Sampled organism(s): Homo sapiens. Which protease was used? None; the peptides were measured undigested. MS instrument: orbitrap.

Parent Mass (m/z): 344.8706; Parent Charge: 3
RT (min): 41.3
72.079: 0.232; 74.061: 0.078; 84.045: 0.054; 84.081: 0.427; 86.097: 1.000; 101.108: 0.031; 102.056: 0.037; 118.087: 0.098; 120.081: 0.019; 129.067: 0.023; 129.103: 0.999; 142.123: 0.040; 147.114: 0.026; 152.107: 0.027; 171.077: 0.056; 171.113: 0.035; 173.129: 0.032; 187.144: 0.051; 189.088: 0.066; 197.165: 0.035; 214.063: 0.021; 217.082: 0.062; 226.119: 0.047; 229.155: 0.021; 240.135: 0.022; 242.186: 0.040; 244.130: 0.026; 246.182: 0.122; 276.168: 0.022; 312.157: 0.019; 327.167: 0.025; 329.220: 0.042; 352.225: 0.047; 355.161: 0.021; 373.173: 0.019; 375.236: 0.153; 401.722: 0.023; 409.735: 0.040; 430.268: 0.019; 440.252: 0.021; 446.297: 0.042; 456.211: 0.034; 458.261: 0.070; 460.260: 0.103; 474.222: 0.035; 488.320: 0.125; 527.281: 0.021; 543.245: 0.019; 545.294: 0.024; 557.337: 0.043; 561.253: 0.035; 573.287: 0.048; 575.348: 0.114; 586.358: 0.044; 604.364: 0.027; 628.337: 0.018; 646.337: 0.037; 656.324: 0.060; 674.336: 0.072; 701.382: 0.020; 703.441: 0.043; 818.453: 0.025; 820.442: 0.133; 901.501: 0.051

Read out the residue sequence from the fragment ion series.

At charge 3+, a precursor m/z of 344.8706 gives a neutral mass of 1031.590 Da.

Beginning at water plus a proton (19.018), read the y ions from the C-terminus:
y1 118.087: +99.069 = V
y2 246.182: +128.095 = K
y4 446.297: +200.115 = tentatively L/I + S, or T + V, order unknown
y5 575.348: +129.051 = E
y6 703.441: +128.093 = K
y7 818.453: +115.012 = D
MH+ - last y ion: 214.14 = tentatively L/I + T, order unknown

b ions, from the N-terminus, starting at a proton (1.007):
b(n) 458.261: +457.254 = a gap, not read here
b(n) 674.336: +216.075 = tentatively C + L/I, or D + T, or E + S, order unknown
From the final b ion to the whole peptide (MH+ minus water): 340.25 = a gap, not read here

Across the two ladders, b 674.336 to the complement of y 446.297: 87.03 = S
Across the two ladders, b 674.336 to the complement of y 246.182: 113.09 = L/I

Reading, N- to C-terminus: [gap 214.14]DKESLKV (unresolved stretches are given as masses). L is written for L/I.

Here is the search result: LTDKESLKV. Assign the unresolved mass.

Gap 214.14 -> LT (214.132)
Peptide mass: 1031.586 Da (calculated).

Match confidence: 99%
Assignments:
m/z 86.097: imm. L/I
m/z 84.081: imm. K-NH3
m/z 72.079: imm. V
m/z 246.182: y2
m/z 575.348: y5
m/z 460.260: y8 2+
m/z 118.087: y1
m/z 74.061: imm. T
m/z 674.336: b6
m/z 458.261: b4
m/z 189.088: int(TD-CO)
m/z 217.082: int(TD)
m/z 656.324: b6-H2O
m/z 84.045: imm. E-H2O
m/z 187.144: a2
m/z 901.501: y8-H2O
m/z 352.225: y6 2+
m/z 703.441: y6
m/z 557.337: y5-H2O
m/z 446.297: y4
m/z 329.220: int(SLK)
m/z 242.186: int(LK)
m/z 409.735: y7 2+
m/z 102.056: imm. E
m/z 474.222: int(TDKE)
m/z 101.108: imm. K
m/z 244.130: int(DK)
m/z 818.453: y7
m/z 355.161: int(DKE-H2O)
m/z 440.252: b4-H2O
m/z 229.155: y2-NH3
m/z 312.157: b3-H2O
m/z 373.173: int(DKE)
m/z 430.268: a4